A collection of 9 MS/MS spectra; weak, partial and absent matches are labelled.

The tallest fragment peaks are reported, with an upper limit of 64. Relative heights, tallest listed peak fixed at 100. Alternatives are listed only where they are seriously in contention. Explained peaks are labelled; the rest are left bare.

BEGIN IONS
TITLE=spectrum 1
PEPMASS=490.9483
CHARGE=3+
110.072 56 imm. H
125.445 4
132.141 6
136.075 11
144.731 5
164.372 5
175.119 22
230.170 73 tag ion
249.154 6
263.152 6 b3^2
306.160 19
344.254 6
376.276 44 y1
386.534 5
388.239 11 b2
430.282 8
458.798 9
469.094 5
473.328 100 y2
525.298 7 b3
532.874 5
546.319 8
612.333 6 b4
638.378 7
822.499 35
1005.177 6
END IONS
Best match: (tmt)-TGHSGTLDPK(tmt)
Confidence in the match: moderate, 70%

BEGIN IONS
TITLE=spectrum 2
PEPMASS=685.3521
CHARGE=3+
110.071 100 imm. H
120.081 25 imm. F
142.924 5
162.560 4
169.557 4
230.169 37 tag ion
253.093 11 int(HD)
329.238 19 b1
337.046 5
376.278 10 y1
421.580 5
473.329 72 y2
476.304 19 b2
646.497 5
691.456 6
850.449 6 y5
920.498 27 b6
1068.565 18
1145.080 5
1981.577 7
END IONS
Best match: (tmt)-VFITDDFHDMMPK(tmt)
Confidence in the match: moderate, 80%

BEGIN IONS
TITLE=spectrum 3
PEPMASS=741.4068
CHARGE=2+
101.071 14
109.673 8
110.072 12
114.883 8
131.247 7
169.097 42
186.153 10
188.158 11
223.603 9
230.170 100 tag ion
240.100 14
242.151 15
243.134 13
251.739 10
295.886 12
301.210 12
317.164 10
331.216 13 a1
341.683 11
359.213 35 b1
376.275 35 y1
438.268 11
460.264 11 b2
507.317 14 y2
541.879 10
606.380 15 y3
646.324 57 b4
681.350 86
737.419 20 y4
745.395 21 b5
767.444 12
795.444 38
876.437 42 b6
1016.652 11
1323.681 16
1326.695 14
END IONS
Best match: (tmt)-ETGEVMVMK(tmt)
Confidence in the match: high, 95%

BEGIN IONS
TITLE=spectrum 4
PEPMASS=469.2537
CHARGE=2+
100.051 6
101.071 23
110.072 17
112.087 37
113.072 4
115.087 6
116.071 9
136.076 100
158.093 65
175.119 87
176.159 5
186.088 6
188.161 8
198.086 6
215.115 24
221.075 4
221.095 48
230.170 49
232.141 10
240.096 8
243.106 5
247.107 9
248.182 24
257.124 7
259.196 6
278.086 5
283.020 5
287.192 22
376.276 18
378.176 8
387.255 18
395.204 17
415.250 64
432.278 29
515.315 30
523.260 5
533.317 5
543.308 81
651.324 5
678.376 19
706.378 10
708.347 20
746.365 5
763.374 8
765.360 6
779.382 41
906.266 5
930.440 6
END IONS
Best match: no reliable match

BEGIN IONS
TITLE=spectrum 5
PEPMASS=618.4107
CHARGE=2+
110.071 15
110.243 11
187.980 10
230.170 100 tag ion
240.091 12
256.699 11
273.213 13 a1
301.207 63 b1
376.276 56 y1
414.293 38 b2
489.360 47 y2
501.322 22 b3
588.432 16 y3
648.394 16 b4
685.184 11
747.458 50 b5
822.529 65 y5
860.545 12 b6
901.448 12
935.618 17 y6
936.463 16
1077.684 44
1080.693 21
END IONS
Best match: (tmt)-ALSFVLK(tmt)
Confidence in the match: high, 95%

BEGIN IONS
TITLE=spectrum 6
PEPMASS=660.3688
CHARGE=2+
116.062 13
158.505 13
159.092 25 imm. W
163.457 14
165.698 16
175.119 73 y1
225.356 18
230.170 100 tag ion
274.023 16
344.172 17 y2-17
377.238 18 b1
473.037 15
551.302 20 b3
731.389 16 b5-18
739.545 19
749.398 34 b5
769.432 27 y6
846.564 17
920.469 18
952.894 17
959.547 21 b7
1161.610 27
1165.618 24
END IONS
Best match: (tmt)-FSSPTPLWR
Confidence in the match: moderate, 80%

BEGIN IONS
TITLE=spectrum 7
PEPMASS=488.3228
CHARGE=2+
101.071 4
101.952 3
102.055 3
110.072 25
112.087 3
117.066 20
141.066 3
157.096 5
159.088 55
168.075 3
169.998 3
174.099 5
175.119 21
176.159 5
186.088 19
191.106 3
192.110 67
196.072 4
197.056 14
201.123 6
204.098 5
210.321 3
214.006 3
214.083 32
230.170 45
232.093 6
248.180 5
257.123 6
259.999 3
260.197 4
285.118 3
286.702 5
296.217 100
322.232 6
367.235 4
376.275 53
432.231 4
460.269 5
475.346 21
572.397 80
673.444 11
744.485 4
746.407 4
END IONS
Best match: no reliable match

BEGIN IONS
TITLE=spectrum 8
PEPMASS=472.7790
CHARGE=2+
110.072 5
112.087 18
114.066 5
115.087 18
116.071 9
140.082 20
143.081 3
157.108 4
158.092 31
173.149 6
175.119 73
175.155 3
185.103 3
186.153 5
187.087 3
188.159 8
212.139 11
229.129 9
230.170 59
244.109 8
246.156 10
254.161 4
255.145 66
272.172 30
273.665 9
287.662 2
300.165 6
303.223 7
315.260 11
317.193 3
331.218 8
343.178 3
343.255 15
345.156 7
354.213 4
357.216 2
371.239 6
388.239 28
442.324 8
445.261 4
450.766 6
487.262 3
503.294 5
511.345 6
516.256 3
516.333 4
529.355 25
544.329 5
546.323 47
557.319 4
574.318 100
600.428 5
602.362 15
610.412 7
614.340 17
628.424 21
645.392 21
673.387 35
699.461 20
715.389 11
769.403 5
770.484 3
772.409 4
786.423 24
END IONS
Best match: not identified

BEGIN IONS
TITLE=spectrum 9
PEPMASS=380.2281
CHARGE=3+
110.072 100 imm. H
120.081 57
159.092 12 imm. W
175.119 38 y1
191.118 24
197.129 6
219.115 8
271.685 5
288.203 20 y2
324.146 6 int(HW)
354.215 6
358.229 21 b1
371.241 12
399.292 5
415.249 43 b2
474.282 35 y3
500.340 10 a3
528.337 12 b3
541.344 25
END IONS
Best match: (tmt)-QGLHWLR
Confidence in the match: high, 90%

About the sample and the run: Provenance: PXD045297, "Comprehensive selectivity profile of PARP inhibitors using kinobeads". Taxon: Homo sapiens. Digestion: trypsin.